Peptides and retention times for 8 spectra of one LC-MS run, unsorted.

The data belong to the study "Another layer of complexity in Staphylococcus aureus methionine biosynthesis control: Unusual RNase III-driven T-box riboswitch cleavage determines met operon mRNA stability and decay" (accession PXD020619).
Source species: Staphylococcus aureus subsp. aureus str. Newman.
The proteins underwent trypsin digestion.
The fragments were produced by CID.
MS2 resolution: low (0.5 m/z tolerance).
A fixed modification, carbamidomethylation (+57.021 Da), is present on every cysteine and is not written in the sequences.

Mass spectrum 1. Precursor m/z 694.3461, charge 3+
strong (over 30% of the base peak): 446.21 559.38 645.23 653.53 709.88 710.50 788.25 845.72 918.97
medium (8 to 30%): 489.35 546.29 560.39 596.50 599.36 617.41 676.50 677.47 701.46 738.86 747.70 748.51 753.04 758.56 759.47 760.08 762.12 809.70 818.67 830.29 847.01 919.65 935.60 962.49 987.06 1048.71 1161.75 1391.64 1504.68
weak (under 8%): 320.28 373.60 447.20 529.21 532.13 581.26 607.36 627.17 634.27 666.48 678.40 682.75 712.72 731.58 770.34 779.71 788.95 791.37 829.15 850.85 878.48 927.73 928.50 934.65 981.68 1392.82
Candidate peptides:
1) EDFDGVLNEFDKIIGVDR - 0.99
Peak assignments: 446.21 (y4), 559.38 (y5), 532.13 (y9++), 596.50 (y10++), 653.53 (y11++), 709.88 (y12++), 759.47 (y13++), 788.25 (y14++), 845.72 (y15++), 918.97 (y16++), 762.12 (b13++), 818.67 (b14++), 847.01 (b15++), 546.29 (b5-H2O), 645.23 (b6-H2O), 1391.64 (b12-H2O), 1504.68 (b13-H2O), 753.04 (b13-H2O++), 447.20 (y4 isotope), 560.39 (y5 isotope), 1392.82 (b12-H2O isotope)
RT (min): 146.0

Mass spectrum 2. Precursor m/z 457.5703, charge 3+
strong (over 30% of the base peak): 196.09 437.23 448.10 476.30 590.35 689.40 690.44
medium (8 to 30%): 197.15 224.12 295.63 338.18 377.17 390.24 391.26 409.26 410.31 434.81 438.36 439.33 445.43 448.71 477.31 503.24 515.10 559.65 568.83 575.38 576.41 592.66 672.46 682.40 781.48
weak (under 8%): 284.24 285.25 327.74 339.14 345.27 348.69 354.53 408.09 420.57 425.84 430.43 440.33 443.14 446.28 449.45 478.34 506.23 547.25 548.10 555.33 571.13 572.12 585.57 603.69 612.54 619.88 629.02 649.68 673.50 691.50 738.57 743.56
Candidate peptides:
1) SFKDGFVSIQDK - 0.99
Peak assignments: 390.24 (y3), 196.09 (y3++), 503.24 (y4), 590.35 (y5), 689.40 (y6), 568.83 (y10++), 682.40 (b6), 781.48 (b7), 391.26 (b7++), 434.81 (b8++), 555.33 (b10++), 690.44 (y6 isotope)
RT (min): 71.8

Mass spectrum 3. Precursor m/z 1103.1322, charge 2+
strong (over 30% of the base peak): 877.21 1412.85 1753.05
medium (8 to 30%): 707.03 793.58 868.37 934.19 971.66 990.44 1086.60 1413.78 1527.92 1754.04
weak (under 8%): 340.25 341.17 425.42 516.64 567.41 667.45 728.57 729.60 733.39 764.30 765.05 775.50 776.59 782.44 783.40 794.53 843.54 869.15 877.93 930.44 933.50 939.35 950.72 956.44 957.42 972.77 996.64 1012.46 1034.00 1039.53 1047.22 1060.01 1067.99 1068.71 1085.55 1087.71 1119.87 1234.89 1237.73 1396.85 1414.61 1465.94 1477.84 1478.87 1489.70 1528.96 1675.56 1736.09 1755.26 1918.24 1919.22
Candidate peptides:
1) ILLIPKDPNDDKDVIVEIR - 0.99
Peak assignments: 728.57 (y6), 843.54 (y7), 971.66 (y8), 1086.60 (y9), 1412.85 (y12), 707.03 (y12++), 1527.92 (y13), 1753.05 (y15), 877.21 (y15++), 933.50 (y16++), 990.44 (y17++), 340.25 (b3), 793.58 (b7), 1119.87 (b10), 1234.89 (b11), 1477.84 (b13), 1918.24 (b17), 1068.71 (y9-H2O), 1736.09 (y15-NH3), 868.37 (y15-H2O++), 775.50 (b7-H2O), 425.42 (a4), 729.60 (y6 isotope), 794.53 (b7 isotope), 972.77 (y8 isotope), 1087.71 (y9 isotope), 1413.78 (y12 isotope), 1478.87 (b13 isotope), 1528.96 (y13 isotope), 1754.04 (y15 isotope), 1919.22 (b17 isotope)
RT (min): 102.1

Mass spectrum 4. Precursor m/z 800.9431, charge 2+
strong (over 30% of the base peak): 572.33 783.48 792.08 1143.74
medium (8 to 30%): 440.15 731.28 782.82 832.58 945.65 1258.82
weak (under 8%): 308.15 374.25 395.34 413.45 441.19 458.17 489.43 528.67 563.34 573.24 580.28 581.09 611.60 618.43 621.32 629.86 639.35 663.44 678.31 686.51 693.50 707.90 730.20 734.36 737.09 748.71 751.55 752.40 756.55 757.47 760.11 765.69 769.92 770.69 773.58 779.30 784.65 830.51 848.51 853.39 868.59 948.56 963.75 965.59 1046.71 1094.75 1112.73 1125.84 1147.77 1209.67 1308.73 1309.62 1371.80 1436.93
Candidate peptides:
1) QTIDPTLTLEDVKK - 0.99
Peak assignments: 374.25 (y3), 489.43 (y4), 618.43 (y5), 832.58 (y7), 945.65 (y8), 1046.71 (y9), 1143.74 (y10), 572.33 (y10++), 1258.82 (y11), 1371.80 (y12), 686.51 (y12++), 737.09 (y13++), 458.17 (b4), 1112.73 (b10), 440.15 (b4-H2O), 639.35 (b6-NH3), 751.55 (b7-H2O), 965.59 (b9-H2O), 1094.75 (b10-H2O), 1209.67 (b11-H2O), 1308.73 (b12-H2O), 1436.93 (b13-H2O), 792.08 (parent-H2O++), 1309.62 (b12-H2O isotope)
RT (min): 78.7

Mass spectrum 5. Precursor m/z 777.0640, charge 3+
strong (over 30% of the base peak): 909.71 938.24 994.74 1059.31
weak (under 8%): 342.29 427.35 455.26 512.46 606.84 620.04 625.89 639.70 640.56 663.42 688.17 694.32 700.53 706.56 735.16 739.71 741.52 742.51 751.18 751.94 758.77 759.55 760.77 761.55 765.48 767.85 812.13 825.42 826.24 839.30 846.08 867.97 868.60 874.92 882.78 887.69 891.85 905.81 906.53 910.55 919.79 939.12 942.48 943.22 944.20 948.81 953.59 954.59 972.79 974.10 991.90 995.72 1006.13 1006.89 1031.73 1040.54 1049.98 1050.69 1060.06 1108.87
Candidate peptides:
1) IVEIGPAEEIYQNPLHDYTK - 0.99
Peak assignments: 909.71 (y15++), 938.24 (y16++), 994.74 (y17++), 1059.31 (y18++), 1108.87 (y19++), 342.29 (b3)
RT (min): 106.9

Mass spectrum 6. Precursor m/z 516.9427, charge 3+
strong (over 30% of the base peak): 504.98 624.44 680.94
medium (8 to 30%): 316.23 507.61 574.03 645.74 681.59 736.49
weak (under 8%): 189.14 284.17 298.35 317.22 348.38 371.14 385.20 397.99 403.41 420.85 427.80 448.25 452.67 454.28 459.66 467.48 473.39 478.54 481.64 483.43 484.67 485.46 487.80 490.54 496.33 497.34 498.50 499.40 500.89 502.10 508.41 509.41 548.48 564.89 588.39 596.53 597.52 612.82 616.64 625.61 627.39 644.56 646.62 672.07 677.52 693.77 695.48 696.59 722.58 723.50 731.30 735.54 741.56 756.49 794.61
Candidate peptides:
1) STLTEINIEDTKGK - 0.99
Peak assignments: 548.48 (y5), 677.52 (y6), 574.03 (y10++), 624.44 (y11++), 680.94 (y12++), 189.14 (b2), 403.41 (b4), 645.74 (b6), 646.62 (b6 isotope)
RT (min): 61.9

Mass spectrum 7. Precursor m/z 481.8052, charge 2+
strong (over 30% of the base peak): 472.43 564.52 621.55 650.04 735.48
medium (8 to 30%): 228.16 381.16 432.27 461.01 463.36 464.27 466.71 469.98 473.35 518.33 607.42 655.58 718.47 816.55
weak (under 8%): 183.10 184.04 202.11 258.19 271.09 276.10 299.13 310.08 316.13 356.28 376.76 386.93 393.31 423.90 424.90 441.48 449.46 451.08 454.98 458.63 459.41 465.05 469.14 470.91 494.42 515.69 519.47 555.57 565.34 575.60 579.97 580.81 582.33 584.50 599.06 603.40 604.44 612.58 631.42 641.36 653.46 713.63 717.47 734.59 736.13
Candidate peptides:
1) VKQLLAYK - 0.99
Peak assignments: 381.16 (y3), 494.42 (y4), 607.42 (y5), 735.48 (y6), 432.27 (y7++), 228.16 (b2), 356.28 (b3), 653.46 (b6), 816.55 (b7), 717.47 (y6-H2O), 718.47 (y6-NH3), 564.52 (b5-H2O), 472.43 (parent-H2O++)
RT (min): 39.0

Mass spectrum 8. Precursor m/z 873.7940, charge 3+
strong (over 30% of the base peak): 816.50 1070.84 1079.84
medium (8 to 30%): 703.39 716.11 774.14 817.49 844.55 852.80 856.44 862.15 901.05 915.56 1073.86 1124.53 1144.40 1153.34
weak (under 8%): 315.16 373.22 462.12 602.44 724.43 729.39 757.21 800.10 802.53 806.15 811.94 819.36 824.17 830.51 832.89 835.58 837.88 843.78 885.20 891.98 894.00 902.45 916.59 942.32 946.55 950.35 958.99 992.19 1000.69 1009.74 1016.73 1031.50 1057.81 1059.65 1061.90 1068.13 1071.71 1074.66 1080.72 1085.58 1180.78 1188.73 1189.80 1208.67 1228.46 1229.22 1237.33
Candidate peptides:
1) GEQFPIFKLENQDGTVITNDILK - 0.99
Peak assignments: 373.22 (y3), 602.44 (y5), 703.39 (y6), 816.50 (y7), 915.56 (y8), 1016.73 (y9), 1188.73 (y11), 716.11 (y13++), 901.05 (y16++), 1079.84 (y19++), 1153.34 (y20++), 315.16 (b3), 462.12 (b4), 819.36 (b7), 774.14 (b13++), 852.80 (b15++), 902.45 (b16++), 958.99 (b17++), 1124.53 (b20++), 1180.78 (b21++), 1237.33 (b22++), 1070.84 (y19-H2O++), 1144.40 (y20-H2O++), 817.49 (y7 isotope), 916.59 (y8 isotope), 1189.80 (y11 isotope)
RT (min): 129.8